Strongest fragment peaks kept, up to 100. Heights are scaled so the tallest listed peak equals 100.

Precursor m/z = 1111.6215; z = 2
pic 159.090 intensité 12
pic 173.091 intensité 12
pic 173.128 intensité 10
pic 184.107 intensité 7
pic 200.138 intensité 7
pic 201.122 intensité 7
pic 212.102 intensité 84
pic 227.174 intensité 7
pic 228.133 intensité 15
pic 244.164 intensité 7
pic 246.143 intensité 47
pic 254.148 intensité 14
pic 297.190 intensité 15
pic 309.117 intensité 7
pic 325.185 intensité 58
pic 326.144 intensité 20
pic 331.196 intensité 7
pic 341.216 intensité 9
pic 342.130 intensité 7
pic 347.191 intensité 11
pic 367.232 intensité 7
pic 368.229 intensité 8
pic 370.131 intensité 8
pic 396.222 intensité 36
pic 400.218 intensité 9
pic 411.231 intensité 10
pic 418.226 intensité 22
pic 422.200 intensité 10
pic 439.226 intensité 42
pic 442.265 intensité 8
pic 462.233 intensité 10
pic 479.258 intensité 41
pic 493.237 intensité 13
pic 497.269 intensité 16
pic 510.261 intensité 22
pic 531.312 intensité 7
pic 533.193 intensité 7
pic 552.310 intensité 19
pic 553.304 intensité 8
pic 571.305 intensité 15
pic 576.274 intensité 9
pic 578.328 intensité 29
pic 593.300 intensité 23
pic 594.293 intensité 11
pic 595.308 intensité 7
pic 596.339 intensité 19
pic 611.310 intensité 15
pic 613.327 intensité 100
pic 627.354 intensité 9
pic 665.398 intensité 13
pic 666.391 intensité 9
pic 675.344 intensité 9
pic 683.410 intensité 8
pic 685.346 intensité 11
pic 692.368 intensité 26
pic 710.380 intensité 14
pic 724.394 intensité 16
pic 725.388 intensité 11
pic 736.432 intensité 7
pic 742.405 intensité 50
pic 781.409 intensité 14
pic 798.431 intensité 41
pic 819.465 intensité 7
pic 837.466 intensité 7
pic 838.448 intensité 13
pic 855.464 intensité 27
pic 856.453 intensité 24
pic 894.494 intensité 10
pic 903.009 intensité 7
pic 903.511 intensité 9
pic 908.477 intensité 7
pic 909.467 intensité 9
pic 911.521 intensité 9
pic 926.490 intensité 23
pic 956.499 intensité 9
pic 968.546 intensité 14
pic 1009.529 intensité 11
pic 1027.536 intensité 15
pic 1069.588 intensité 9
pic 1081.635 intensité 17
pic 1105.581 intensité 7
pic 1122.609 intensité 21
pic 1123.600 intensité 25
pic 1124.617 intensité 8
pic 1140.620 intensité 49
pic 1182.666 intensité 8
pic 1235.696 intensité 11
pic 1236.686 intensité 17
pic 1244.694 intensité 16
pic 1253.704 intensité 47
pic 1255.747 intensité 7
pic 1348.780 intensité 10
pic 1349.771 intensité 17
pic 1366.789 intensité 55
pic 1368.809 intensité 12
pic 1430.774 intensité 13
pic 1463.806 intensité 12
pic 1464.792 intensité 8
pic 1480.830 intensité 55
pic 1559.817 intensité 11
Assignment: ALKEENIQTLLINPNIATVQ, confident, 99%
Mods: none
Elemental formula: C98H168N26O32
Calculated monoisotopic mass: 2221.2318 Da
Cleavages seen: 14 of 19
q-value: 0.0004
Taxon: Homo sapiens
Precursor neutral mass: 2221.228 Da
Labelled peaks:
173.091	internal-AT
173.128	internal-TV-28
184.107	internal-NP-28
201.122	internal-TV
212.102	internal-NP
227.174	internal-LL
228.133	y2-18
246.143	y2
325.185	internal-INP
326.144	internal-NPN
341.216	internal-LIN
347.191	y3
396.222	internal-PNIA
400.218	y4-18
418.226	y4
439.226	internal-INPN
442.265	b4
497.269	internal-PNIAT
531.312	y5
571.305	b5
596.339	internal-PNIATV
627.354	b11^2+
685.346	b6
724.394	y7-18
742.405	y7
781.409	b7-17
798.431	b7
837.466	b15-18^2+
856.453	y8
894.494	b16-17^2+
903.009	b16^2+
903.511	b16^2+ isotope
908.477	b8-18
909.467	b8-17
926.490	b8
1009.529	b9-18
1027.536	b9
1122.609	b10-18
1123.600	b10-17
1140.620	b10
1235.696	b11-18
1236.686	b11-17
1253.704	b11
1348.780	b12-18
1349.771	b12-17
1366.789	b12
1463.806	b13-17
1480.830	b13

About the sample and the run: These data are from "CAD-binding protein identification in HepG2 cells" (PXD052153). This one is from Homo sapiens. Anti-FLAG M2 agarose pull-down of FLAG-CAD from HepG2 cells, washed in ammonium bicarbonate, on-bead DTT/IAA reduction-alkylation and trypsin digestion, C18 cleanup; LC-MS/MS on Q Exactive. Experimental condition: strain: HepG2; material: cell lysate; genotype: stable expression of FLAG-tagged CAD; treatment: pull-down with bait FLAG-CAD; extract: anti-FLAG M2 affinity purification, on-bead tryptic digest. Digestion was done with trypsin. Acquisition: HCD on Q Exactive.